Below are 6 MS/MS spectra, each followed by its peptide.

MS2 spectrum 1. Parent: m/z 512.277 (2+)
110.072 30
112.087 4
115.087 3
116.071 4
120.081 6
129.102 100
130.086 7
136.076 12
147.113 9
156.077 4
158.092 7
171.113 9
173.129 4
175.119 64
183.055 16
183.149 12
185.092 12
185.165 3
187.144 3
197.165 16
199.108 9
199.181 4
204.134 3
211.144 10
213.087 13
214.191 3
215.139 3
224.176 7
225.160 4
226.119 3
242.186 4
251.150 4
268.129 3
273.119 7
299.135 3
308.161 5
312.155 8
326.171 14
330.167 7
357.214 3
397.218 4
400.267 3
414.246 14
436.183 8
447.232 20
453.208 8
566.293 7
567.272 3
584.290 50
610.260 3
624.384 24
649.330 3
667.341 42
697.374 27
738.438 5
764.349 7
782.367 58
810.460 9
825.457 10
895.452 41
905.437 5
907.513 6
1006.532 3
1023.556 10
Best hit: KLDTLYDR
Posterior probability: 99%
Chemical formula: C45H74N12O15
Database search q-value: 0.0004
Measured neutral mass: 1022.539 Da
Annotation:
110.072 30 unassigned
112.087 4 imm. R-17
115.087 3 unassigned
116.071 4 unassigned
120.081 6 unassigned
129.102 100 unassigned
130.086 7 unassigned
136.076 12 imm. Y
147.113 9 unassigned
156.077 4 unassigned
158.092 7 y1-17
171.113 9 unassigned
173.129 4 unassigned
175.119 64 y1
183.055 16 unassigned
183.149 12 unassigned
185.092 12 unassigned
185.165 3 unassigned
187.144 3 unassigned
197.165 16 unassigned
199.108 9 unassigned
199.181 4 unassigned
204.134 3 unassigned
211.144 10 unassigned
213.087 13 unassigned
214.191 3 a2
215.139 3 unassigned
224.176 7 b2-18
225.160 4 b2-17
226.119 3 unassigned
242.186 4 b2
251.150 4 unassigned
268.129 3 unassigned
273.119 7 y2-17
299.135 3 unassigned
308.161 5 unassigned
312.155 8 LDT-18 internal
326.171 14 unassigned
330.167 7 LDT internal
357.214 3 b3
397.218 4 unassigned
400.267 3 unassigned
414.246 14 unassigned
436.183 8 y3-17
447.232 20 unassigned
453.208 8 y3
566.293 7 y4
567.272 3 unassigned
584.290 50 unassigned
610.260 3 unassigned
624.384 24 unassigned
649.330 3 y5-18
667.341 42 y5
697.374 27 unassigned
738.438 5 unassigned
764.349 7 unassigned
782.367 58 y6
810.460 9 unassigned
825.457 10 unassigned
895.452 41 y7
905.437 5 unassigned
907.513 6 unassigned
1006.532 3 unassigned
1023.556 10 unassigned

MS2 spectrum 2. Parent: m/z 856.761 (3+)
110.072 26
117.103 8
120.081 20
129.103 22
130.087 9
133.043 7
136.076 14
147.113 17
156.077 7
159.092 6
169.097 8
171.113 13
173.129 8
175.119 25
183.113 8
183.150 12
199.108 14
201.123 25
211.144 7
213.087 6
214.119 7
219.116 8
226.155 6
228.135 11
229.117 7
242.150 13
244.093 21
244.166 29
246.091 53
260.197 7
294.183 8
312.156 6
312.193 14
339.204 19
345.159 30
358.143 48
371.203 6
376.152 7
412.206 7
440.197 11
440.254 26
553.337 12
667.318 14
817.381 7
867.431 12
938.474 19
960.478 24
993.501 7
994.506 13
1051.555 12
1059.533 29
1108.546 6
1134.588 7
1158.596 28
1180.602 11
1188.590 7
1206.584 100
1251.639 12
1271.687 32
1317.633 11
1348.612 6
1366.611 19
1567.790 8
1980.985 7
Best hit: EVM(ox)VLNEGIHIEEVPSEYLSHK
Posterior probability: 90%
Chemical formula: C113H178N28O38S
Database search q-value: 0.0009
Measured neutral mass: 2567.261 Da
Annotation:
110.072 26 imm. H
117.103 8 unassigned
120.081 20 unassigned
129.103 22 y1-18
130.087 9 y1-17
133.043 7 unassigned
136.076 14 imm. Y
147.113 17 y1
156.077 7 unassigned
159.092 6 unassigned
169.097 8 unassigned
171.113 13 unassigned
173.129 8 unassigned
175.119 25 unassigned
183.113 8 unassigned
183.150 12 unassigned
199.108 14 unassigned
201.123 25 a2
211.144 7 unassigned
213.087 6 unassigned
214.119 7 unassigned
219.116 8 unassigned
226.155 6 unassigned
228.135 11 unassigned
229.117 7 b2
242.150 13 unassigned
244.093 21 unassigned
244.166 29 unassigned
246.091 53 unassigned
260.197 7 unassigned
294.183 8 unassigned
312.156 6 b3-64
312.193 14 unassigned
339.204 19 unassigned
345.159 30 unassigned
358.143 48 b3-18
371.203 6 y3
376.152 7 b3
412.206 7 unassigned
440.197 11 unassigned
440.254 26 unassigned
553.337 12 unassigned
667.318 14 unassigned
817.381 7 unassigned
867.431 12 unassigned
938.474 19 unassigned
960.478 24 y8
993.501 7 unassigned
994.506 13 unassigned
1051.555 12 unassigned
1059.533 29 y9
1108.546 6 unassigned
1134.588 7 unassigned
1158.596 28 unassigned
1180.602 11 unassigned
1188.590 7 y10
1206.584 100 unassigned
1251.639 12 b11
1271.687 32 unassigned
1317.633 11 y11
1348.612 6 unassigned
1366.611 19 unassigned
1567.790 8 y13
1980.985 7 y17

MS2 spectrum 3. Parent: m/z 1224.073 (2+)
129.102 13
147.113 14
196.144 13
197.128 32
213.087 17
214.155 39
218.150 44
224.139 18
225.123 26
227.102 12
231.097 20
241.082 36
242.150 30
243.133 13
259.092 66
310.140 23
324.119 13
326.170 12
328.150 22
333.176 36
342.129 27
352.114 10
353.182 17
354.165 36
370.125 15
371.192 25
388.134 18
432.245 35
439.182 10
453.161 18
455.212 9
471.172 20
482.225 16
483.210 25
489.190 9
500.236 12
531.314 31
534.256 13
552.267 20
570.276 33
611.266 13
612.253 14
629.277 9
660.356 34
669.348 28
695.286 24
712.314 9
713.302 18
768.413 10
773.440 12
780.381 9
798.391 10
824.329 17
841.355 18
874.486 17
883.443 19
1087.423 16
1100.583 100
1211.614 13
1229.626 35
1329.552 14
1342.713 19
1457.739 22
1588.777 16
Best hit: QLEEETEMDIEPETIEVVDAK
Posterior probability: 99%
Chemical formula: C103H167N23O43S
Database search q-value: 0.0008
From protein: Probable ribosome biogenesis protein RLP24 (LOC118273987, A0A2H1V6A1)
Position in protein: 145-165
Measured neutral mass: 2446.131 Da
Annotation:
129.102 13 y1-18
147.113 14 y1
196.144 13 unassigned
197.128 32 unassigned
213.087 17 ET-18 internal
214.155 39 a2
218.150 44 y2
224.139 18 b2-18
225.123 26 b2-17
227.102 12 EP internal
231.097 20 ET internal
241.082 36 EE-18 internal
242.150 30 b2
243.133 13 LE internal
259.092 66 EE internal
310.140 23 PET-18 internal
324.119 13 unassigned
326.170 12 unassigned
328.150 22 PET internal
333.176 36 y3
342.129 27 unassigned
352.114 10 unassigned
353.182 17 b3-18
354.165 36 b3-17
370.125 15 EEE-18 internal
371.192 25 b3
388.134 18 EEE internal
432.245 35 y4
439.182 10 unassigned
453.161 18 unassigned
455.212 9 DIEP internal
471.172 20 unassigned
482.225 16 b4-18
483.210 25 b4-17
489.190 9 unassigned
500.236 12 b4
531.314 31 y5
534.256 13 unassigned
552.267 20 unassigned
570.276 33 PETIE internal
611.266 13 b5-18
612.253 14 b5-17
629.277 9 b5
660.356 34 y6
669.348 28 PETIEV internal
695.286 24 unassigned
712.314 9 b6-18
713.302 18 b6-17
768.413 10 unassigned
773.440 12 y7
780.381 9 unassigned
798.391 10 unassigned
824.329 17 unassigned
841.355 18 b7-18
874.486 17 y8
883.443 19 unassigned
1087.423 16 b9-18
1100.583 100 y10
1211.614 13 y11-18
1229.626 35 y11
1329.552 14 b11-18
1342.713 19 y12
1457.739 22 y13
1588.777 16 y14

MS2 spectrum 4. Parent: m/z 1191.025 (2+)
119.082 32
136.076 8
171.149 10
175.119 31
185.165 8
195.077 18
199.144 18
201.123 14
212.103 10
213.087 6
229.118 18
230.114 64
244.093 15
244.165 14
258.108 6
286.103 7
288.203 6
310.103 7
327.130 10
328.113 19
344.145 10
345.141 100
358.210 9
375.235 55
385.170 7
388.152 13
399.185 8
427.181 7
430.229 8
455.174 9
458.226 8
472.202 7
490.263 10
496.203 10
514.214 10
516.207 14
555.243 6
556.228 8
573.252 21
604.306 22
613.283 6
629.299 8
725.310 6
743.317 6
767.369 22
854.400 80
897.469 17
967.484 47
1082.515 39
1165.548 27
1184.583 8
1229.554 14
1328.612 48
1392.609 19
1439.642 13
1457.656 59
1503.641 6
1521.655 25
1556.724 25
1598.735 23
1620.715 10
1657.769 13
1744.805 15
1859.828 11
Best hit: TQDLDSTVEYM(ox)DISYNDSIR
Posterior probability: 99%
Chemical formula: C99H153N25O41S
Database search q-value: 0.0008
Measured neutral mass: 2380.035 Da
Annotation:
119.082 32 unassigned
136.076 8 imm. Y
171.149 10 unassigned
175.119 31 y1
185.165 8 unassigned
195.077 18 unassigned
199.144 18 unassigned
201.123 14 TV internal
212.103 10 b2-18
213.087 6 b2-17
229.118 18 DL internal
230.114 64 b2
244.093 15 QD internal
244.165 14 unassigned
258.108 6 unassigned
286.103 7 unassigned
288.203 6 y2
310.103 7 unassigned
327.130 10 b3-18
328.113 19 b3-17
344.145 10 DLD internal
345.141 100 b3
358.210 9 y3-17
375.235 55 y3
385.170 7 unassigned
388.152 13 unassigned
399.185 8 unassigned
427.181 7 unassigned
430.229 8 a4
455.174 9 unassigned
458.226 8 b4
472.202 7 QDLD internal
490.263 10 y4
496.203 10 unassigned
514.214 10 unassigned
516.207 14 unassigned
555.243 6 b5-18
556.228 8 b5-17
573.252 21 b5
604.306 22 y5
613.283 6 unassigned
629.299 8 unassigned
725.310 6 unassigned
743.317 6 b7-18
767.369 22 y6
854.400 80 y7
897.469 17 unassigned
967.484 47 y8
1082.515 39 y9
1165.548 27 y10-64
1184.583 8 unassigned
1229.554 14 y10
1328.612 48 y11-64
1392.609 19 y11
1439.642 13 unassigned
1457.656 59 y12-64
1503.641 6 y12-18
1521.655 25 y12
1556.724 25 y13-64
1598.735 23 unassigned
1620.715 10 y13
1657.769 13 y14-64
1744.805 15 y15-64
1859.828 11 y16-64

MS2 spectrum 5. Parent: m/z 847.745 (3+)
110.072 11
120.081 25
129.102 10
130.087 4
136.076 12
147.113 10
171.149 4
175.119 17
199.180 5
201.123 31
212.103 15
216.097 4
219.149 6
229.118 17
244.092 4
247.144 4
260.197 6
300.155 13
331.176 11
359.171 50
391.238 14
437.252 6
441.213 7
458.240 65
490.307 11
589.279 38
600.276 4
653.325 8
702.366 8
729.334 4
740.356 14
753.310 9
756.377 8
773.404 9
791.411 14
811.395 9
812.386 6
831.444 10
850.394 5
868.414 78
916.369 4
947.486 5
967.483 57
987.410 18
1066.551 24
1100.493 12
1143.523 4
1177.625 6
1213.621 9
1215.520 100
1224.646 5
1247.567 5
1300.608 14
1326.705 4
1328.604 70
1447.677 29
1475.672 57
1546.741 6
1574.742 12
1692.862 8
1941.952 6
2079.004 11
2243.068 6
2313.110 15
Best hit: DIAYHRPSC(cam)DLFVVGASSEVYR
Posterior probability: 99%
Chemical formula: C112H169N31O35S
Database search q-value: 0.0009
From protein: Nucleolar protein 10 isoform X10 (LOC118273387, A0A9R0DMC6)
Position in protein: 139-160
Measured neutral mass: 2540.213 Da
Annotation:
110.072 11 imm. H
120.081 25 imm. F
129.102 10 unassigned
130.087 4 unassigned
136.076 12 imm. Y
147.113 10 unassigned
171.149 4 unassigned
175.119 17 y1
199.180 5 unassigned
201.123 31 a2
212.103 15 unassigned
216.097 4 GAS internal
219.149 6 FV-28 internal
229.118 17 b2
244.092 4 unassigned
247.144 4 FV internal
260.197 6 unassigned
300.155 13 b3
331.176 11 unassigned
359.171 50 unassigned
391.238 14 unassigned
437.252 6 y3
441.213 7 unassigned
458.240 65 unassigned
490.307 11 unassigned
589.279 38 unassigned
600.276 4 b5
653.325 8 y5
702.366 8 unassigned
729.334 4 b12-18^2
740.356 14 y6
753.310 9 unassigned
756.377 8 b6
773.404 9 unassigned
791.411 14 unassigned
811.395 9 y7
812.386 6 unassigned
831.444 10 unassigned
850.394 5 unassigned
868.414 78 y8
916.369 4 unassigned
947.486 5 unassigned
967.483 57 y9
987.410 18 unassigned
1066.551 24 y10
1100.493 12 b9
1143.523 4 unassigned
1177.625 6 unassigned
1213.621 9 y11
1215.520 100 b10
1224.646 5 unassigned
1247.567 5 unassigned
1300.608 14 a11
1326.705 4 y12
1328.604 70 b11
1447.677 29 a12
1475.672 57 b12
1546.741 6 a13
1574.742 12 b13
1692.862 8 unassigned
1941.952 6 y17
2079.004 11 y18
2243.068 6 unassigned
2313.110 15 y20

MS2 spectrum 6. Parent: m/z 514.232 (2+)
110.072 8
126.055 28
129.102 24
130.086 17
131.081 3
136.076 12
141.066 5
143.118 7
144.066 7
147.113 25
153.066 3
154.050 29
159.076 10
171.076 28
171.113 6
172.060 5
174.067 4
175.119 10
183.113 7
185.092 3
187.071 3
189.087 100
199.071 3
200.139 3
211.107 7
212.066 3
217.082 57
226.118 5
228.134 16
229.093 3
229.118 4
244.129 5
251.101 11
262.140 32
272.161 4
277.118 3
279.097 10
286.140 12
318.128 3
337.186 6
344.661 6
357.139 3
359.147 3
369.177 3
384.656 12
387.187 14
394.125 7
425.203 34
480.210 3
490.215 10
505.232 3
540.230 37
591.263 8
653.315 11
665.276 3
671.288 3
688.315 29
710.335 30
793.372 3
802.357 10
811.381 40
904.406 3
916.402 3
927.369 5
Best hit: SETGIDYDK
Posterior probability: 99%
Chemical formula: C43H66N10O19
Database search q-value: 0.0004
Measured neutral mass: 1026.449 Da
Annotation:
110.072 8 unassigned
126.055 28 unassigned
129.102 24 y1-18
130.086 17 y1-17
131.081 3 TG-28 internal
136.076 12 imm. Y
141.066 5 TG-18 internal
143.118 7 GI-28 internal
144.066 7 unassigned
147.113 25 y1
153.066 3 unassigned
154.050 29 unassigned
159.076 10 TG internal
171.076 28 unassigned
171.113 6 GI internal
172.060 5 unassigned
174.067 4 unassigned
175.119 10 unassigned
183.113 7 unassigned
185.092 3 unassigned
187.071 3 unassigned
189.087 100 a2
199.071 3 b2-18
200.139 3 unassigned
211.107 7 unassigned
212.066 3 unassigned
217.082 57 b2
226.118 5 unassigned
228.134 16 unassigned
229.093 3 unassigned
229.118 4 ID internal
244.129 5 y2-18
251.101 11 DY-28 internal
262.140 32 y2
272.161 4 TGI internal
277.118 3 unassigned
279.097 10 DY internal
286.140 12 GID internal
318.128 3 b3
337.186 6 unassigned
344.661 6 unassigned
357.139 3 b4-18
359.147 3 unassigned
369.177 3 unassigned
384.656 12 unassigned
387.187 14 TGID internal
394.125 7 DYD internal
425.203 34 y3
480.210 3 unassigned
490.215 10 unassigned
505.232 3 prec-18^2
540.230 37 y4
591.263 8 unassigned
653.315 11 y5
665.276 3 unassigned
671.288 3 unassigned
688.315 29 unassigned
710.335 30 y6
793.372 3 y7-18
802.357 10 unassigned
811.381 40 y7
904.406 3 unassigned
916.402 3 unassigned
927.369 5 unassigned

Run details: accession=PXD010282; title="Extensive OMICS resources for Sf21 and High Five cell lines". Organisms in this study: Spodoptera frugiperda and Trichoplusia ni. Peptides were generated by digestion with trypsin. The software merged each recognised isotope cluster into one peak at charge 1.